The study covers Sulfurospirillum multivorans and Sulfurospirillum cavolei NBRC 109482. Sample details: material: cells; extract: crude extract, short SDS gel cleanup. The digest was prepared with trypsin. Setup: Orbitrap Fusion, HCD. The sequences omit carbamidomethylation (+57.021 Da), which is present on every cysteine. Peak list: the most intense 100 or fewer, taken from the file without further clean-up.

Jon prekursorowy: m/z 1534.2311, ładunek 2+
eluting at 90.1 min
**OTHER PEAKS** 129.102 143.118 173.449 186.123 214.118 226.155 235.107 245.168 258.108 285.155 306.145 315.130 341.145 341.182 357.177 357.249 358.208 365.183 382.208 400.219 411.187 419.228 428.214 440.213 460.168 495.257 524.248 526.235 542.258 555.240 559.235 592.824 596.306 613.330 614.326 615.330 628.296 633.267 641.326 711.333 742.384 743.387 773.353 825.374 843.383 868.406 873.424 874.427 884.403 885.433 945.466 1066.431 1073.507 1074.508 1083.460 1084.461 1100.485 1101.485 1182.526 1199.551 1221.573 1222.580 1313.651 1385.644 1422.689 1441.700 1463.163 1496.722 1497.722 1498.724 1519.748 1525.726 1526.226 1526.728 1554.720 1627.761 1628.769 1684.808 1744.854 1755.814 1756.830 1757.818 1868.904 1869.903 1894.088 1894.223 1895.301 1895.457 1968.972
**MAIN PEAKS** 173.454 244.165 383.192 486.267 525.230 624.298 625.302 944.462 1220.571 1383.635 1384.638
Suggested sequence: QEGINVSDQEVLQMIYFEAMQQGANPK
Est. probability: 0.99
Competing matches: -
Mods: none | Theoretical neutral mass: 3066.4427 Da | Precursor mass error: +1.6 ppm | Backbone bonds with an ion: 21 of 26 | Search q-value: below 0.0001 | Order not fixed by the main ion series: Q1-E2, S7-D8, Q9-E10, G23-A24, P26-K27
Fragment assignments: y2 +PK at 244.17 | y3 +N at 358.21 | y5 +GA at 486.27 | y6 +Q at 614.33 | y7 +Q at 742.38 | y8 +M at 873.42 | y9 +A at 944.46 | y10 +E at 1073.51 | y11 +F at 1220.57 | y12 +Y at 1383.64 | y13 +I at 1496.72 | y14 +M at 1627.76 | y15 +Q at 1755.81 | y16 +L at 1868.90 | b2 +QE at 258.11 | b3 +G at 315.13 | b4 +I at 428.21 | b5 +N at 542.26 | b6 +V at 641.33 | b8 +SD at 843.38 | b10 +QE at 1100.49 | b11 +V at 1199.55 | b15 at 1684.81 | y1-H2O at 129.10 | y2-H2O at 226.16 | y3-NH3 at 341.18 | b4-NH3 at 411.19 | b5-H2O at 524.25 | b5-NH3 at 525.23 | b6-NH3 at 624.30 | b7-NH3 at 711.33 | b8-H2O at 825.37 | b10-NH3 at 1083.46 | b11-NH3 at 1182.53 | b13-H2O at 1422.69 | b14-NH3 at 1554.72 | a4 at 400.22 | a6 at 613.33 | precursor-NH3++ at 1525.73 | internal NV-CO at 186.12 | internal NV at 214.12 | internal GIN at 285.16 | internal QEV at 357.18 | internal SDQE at 460.17 | y2 13C at 245.17 | b5-NH3 13C at 526.24 | y6 13C at 615.33 | b6-NH3 13C at 625.30 | y7 13C at 743.39 | y8 13C at 874.43 | y9 13C at 945.47 | y10 13C at 1074.51 | b10-NH3 13C at 1084.46 | b10 13C at 1101.49 | y11 13C at 1221.57 | y11 13C2 at 1222.58 | y12 13C at 1384.64 | y12 13C2 at 1385.64 | y13 13C at 1497.72 | y13 13C2 at 1498.72 | precursor-NH3++ 13C at 1526.23 | precursor-NH3++ 13C2 at 1526.73 | y15 13C at 1756.83 | y16 13C at 1869.90